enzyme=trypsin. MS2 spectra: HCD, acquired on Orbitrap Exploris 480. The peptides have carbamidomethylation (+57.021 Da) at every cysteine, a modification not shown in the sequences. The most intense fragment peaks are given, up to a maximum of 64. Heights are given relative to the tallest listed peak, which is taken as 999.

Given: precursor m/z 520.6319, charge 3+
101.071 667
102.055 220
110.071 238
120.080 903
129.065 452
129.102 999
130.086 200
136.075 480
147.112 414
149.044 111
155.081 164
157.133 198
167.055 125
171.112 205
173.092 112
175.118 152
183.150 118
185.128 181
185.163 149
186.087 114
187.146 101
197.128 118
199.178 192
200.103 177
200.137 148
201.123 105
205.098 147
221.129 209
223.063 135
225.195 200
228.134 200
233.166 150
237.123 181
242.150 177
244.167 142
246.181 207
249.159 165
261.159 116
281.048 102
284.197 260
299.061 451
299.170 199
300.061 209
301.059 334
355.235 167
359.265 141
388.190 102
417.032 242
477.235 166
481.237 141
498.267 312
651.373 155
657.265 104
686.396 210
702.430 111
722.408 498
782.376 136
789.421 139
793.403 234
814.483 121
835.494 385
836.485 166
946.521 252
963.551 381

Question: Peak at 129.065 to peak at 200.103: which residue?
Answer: Taking the difference yields 71.038, in agreement with alanine (A), residue mass 71.037.

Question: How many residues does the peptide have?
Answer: Length: 15 residues.

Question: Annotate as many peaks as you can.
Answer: y1 (147.112), y2 (246.181), y3 (359.265), y5 (651.373), y6 (722.408), y7 (835.494), y8 (963.551), b2 (129.065), b3 (200.103), b6 (498.267), y1-H2O (129.102), y1-NH3 (130.086), y8-NH3 (946.521), b6-NH3 (481.237), a2 (101.071), internal-ALN (299.170), internal-IAEY (477.235), immonium E (102.055), immonium Y (136.075)

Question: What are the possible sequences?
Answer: {"GAALNAVQIAEYLVK": "confident, 99%"}

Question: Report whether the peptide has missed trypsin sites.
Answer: Missed sites: 0.